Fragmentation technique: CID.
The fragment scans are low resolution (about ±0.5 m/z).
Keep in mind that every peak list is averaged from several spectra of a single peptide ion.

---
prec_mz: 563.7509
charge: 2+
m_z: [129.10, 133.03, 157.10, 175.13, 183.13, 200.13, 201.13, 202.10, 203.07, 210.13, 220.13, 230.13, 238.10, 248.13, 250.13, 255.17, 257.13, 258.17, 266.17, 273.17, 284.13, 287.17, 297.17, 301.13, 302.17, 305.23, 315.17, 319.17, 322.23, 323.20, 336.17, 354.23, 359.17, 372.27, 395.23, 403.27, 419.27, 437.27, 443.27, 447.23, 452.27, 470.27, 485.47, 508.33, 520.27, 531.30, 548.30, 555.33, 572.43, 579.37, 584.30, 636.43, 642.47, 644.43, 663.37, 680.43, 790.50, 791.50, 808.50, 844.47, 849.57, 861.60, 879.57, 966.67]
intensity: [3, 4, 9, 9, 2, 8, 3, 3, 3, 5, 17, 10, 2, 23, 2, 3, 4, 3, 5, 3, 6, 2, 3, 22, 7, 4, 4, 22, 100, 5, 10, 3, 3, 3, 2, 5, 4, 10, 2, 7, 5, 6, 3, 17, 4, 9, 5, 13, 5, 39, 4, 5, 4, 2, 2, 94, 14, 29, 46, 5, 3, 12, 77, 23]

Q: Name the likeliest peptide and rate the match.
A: C(cam)SAQTAADFR (99%)

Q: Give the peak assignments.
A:
| m/z | ion |
|---|---|
| 133.03 | a1 |
| 157.10 | y1-H2O |
| 175.13 | y1 |
| 220.13 | a2 |
| 230.13 | b2-H2O |
| 248.13 | b2 |
| 301.13 | b3-H2O |
| 305.23 | y2-NH3 |
| 319.17 | b3 |
| 322.23 | y2 |
| 437.27 | y3 |
| 447.23 | b4 |
| 508.33 | y4 |
| 520.27 | a5 |
| 531.30 | b5-NH3 |
| 548.30 | b5 |
| 579.37 | y5 |
| 663.37 | y6-NH3 |
| 680.43 | y6 |
| 790.50 | y7-H2O |
| 791.50 | y7-NH3 |
| 808.50 | y7 |
| 879.57 | y8 |
| 966.67 | y9 |

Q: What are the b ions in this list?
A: b2, b3, b4 and b5.

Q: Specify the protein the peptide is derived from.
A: Peroxisomal acyl-coenzyme A oxidase 2 (Acox2, P97562), residues 485 to 494.

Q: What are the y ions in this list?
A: y1, y2, y3, y4, y5, y6, y7, y8 and y9.